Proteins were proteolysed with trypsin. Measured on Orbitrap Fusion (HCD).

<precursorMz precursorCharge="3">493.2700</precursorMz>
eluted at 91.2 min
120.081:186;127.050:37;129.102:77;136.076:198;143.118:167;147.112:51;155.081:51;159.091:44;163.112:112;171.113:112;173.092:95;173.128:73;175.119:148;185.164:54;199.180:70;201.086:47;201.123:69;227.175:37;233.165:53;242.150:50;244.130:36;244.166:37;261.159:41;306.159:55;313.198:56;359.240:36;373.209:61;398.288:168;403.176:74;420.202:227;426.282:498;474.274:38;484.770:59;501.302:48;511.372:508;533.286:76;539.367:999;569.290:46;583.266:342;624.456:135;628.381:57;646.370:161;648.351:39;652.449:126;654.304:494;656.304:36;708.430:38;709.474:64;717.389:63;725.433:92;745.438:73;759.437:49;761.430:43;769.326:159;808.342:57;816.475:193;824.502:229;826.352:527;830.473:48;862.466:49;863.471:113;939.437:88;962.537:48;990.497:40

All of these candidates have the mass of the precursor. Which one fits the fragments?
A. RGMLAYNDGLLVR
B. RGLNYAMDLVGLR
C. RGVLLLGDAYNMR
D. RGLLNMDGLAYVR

Candidate C: RGVLLLGDAYNMR. The b and y ions that match come to 1 for A, 1 for B, 14 for C and 1 for D.

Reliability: near certain, 99%
Labelled peaks:
136.076 → Imm-Y
143.118 → internal LG-CO
171.113 → internal LG
175.119 → y1
199.180 → internal LL-CO
227.175 → internal LL
306.159 → y2
313.198 → b3
398.288 → a4
403.176 → y3-NH3
420.202 → y3
426.282 → b4
511.372 → a5
539.367 → b5
583.266 → y4
624.456 → a6
652.449 → b6
654.304 → y5
709.474 → b7
769.326 → y6
808.342 → y7-H2O
824.502 → b8
826.352 → y7
939.437 → y8